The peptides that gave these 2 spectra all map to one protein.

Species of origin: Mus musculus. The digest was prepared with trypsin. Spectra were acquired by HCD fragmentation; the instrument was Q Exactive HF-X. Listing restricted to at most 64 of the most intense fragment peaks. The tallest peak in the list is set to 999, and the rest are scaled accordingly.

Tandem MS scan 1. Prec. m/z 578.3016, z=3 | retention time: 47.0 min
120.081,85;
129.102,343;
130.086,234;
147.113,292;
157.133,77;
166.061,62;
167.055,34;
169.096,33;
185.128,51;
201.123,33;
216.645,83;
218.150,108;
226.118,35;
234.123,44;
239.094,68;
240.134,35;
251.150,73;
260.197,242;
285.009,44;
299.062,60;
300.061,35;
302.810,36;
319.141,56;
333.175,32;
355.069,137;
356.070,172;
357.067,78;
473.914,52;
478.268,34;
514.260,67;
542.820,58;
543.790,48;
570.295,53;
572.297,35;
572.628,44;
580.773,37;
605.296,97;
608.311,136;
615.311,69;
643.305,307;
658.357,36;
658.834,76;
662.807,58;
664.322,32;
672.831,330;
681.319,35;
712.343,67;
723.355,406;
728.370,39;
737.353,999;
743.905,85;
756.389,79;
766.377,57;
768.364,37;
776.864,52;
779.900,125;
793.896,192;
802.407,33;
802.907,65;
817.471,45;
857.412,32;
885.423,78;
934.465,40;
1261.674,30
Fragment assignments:
147.113 y1+ +K
260.197 y2+ +L
473.914 y11+++
185.128 b2+ +AL
478.268 b8++
543.790 b9++ +M
608.311 b10++ +E
672.831 b11++ +E
737.353 b12++ +E
793.896 b13++ +L
129.102 y1-H2O+
130.086 y1-NH3+
766.377 y12-NH3++
664.322 b11-NH3++
157.133 a2+
572.297 precursor-H2O+++
572.628 precursor-NH3+++
201.123 internal IS
Proposed peptide: ALERRISEMEEELK, probability 99%

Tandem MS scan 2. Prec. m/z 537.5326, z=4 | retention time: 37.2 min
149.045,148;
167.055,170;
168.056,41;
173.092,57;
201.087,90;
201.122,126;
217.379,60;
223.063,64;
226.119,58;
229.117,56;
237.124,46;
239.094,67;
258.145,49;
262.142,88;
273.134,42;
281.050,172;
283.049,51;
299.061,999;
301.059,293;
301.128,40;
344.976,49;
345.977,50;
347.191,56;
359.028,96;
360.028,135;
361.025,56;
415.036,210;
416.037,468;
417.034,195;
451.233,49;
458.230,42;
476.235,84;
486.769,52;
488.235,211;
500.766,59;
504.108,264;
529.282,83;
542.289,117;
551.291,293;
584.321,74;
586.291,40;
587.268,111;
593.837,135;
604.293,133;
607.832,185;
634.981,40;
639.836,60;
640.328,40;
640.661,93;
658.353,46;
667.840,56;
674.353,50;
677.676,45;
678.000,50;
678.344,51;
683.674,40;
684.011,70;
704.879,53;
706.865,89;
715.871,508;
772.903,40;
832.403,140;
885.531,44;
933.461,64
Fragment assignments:
347.191 y3+ +AEK
476.235 y4+ +E
604.293 y5+ +Q
832.403 y7+ +DL
451.233 b8++
500.766 b9++ +V
551.291 b10++ +T
607.832 b11++ +L
658.353 b12++ +T
715.871 b13++ +D
258.145 y2-H2O+
587.268 y5-NH3+
542.289 b10-H2O++
706.865 b13-H2O++
Proposed peptide: QSRRSTQGVTLTDLQEAEK, probability 99%

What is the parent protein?
Protein phosphatase 1 regulatory subunit 12A (Ppp1r12a, Q9DBR7).

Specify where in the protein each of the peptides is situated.
QSRRSTQGVTLTDLQEAEK (689-707), ALERRISEMEEELK (988-1001).

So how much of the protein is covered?
The coverage comes to 33 of 1029 residues, or 3%.